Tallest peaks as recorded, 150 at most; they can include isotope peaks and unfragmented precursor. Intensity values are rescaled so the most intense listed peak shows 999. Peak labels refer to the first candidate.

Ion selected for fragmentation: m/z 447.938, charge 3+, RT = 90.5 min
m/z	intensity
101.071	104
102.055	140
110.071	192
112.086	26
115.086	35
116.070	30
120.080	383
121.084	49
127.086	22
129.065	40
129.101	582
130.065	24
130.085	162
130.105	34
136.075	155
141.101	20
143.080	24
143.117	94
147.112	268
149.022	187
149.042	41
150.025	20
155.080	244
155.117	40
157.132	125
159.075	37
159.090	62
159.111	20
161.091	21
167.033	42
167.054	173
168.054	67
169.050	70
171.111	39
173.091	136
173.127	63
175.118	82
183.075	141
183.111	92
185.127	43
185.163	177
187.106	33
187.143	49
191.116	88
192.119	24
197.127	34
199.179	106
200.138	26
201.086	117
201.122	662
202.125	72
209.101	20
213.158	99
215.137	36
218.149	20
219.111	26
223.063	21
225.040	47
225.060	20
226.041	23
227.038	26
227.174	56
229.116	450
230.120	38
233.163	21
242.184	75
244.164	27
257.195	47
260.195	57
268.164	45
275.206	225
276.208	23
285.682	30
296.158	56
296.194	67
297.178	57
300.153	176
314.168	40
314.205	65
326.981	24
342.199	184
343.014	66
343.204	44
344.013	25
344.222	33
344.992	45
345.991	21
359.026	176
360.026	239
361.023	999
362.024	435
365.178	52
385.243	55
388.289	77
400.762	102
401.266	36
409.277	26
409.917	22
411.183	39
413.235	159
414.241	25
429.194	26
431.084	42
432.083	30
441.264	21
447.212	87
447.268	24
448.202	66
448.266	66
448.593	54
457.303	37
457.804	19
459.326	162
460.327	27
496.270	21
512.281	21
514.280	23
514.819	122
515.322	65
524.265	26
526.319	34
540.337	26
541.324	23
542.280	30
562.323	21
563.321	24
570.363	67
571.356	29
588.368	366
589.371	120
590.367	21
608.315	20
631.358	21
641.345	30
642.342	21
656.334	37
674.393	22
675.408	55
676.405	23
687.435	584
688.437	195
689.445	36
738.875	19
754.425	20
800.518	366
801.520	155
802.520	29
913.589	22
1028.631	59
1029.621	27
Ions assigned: 147.112 is y1, 275.206 is y2, 388.289 is y3, 459.326 is y4, 588.368 is y5, 687.435 is y6, 344.222 is y6++, 800.518 is y7, 400.762 is y7++, 457.303 is y8++, 1028.631 is y9, 514.819 is y9++, 571.356 is y10++, 201.086 is b2, 314.168 is b3, 429.194 is b4, 542.280 is b5, 754.425 is b7, 129.101 is y1-H2O, 130.085 is y1-NH3, 257.195 is y2-H2O, 285.682 is y5-H2O++, 183.075 is b2-H2O, 296.158 is b3-H2O, 411.183 is b4-H2O, 524.265 is b5-H2O, 102.055 is a1, 173.091 is a2, 514.280 is a5, 300.153 is internal ALD, 342.199 is internal LDL, 413.235 is internal ALDL, 441.264 is internal DLIV, 130.105 is y1-H2O isotope, 276.208 is y2 isotope, 343.204 is internal LDL isotope, 401.266 is y7++ isotope, 414.241 is internal ALDL isotope, 457.804 is y8++ isotope, 460.327 is y4 isotope, 515.322 is y9++ isotope, 589.371 is y5 isotope, 688.437 is y6 isotope, 689.445 is y6 2nd isotope, 801.520 is y7 isotope, 802.520 is y7 2nd isotope
Candidates:
* EALDLIVEAIKK (0.99)
PTMs: none
Formula: C61H108N14O19
Share of listed intensity explained: 39%
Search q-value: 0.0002
Observed mass: 1340.792 Da
Order taken from the database: E1-A2

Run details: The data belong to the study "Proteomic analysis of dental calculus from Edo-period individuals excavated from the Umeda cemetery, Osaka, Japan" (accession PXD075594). Calculus (<10 mg) decalcified with EDTA (Tryps-IN protocol); EDTA supernatant and washed pellet fractions digested with trypsin and Lys-C, C18 StageTip cleanup; LC-MS/MS on Orbitrap Q Exactive Plus. Experimental condition: organism: Homo sapiens; material: dental calculus (archaeological). Proteins were subjected to digestion with trypsin. These are HCD spectra acquired on Q Exactive Plus.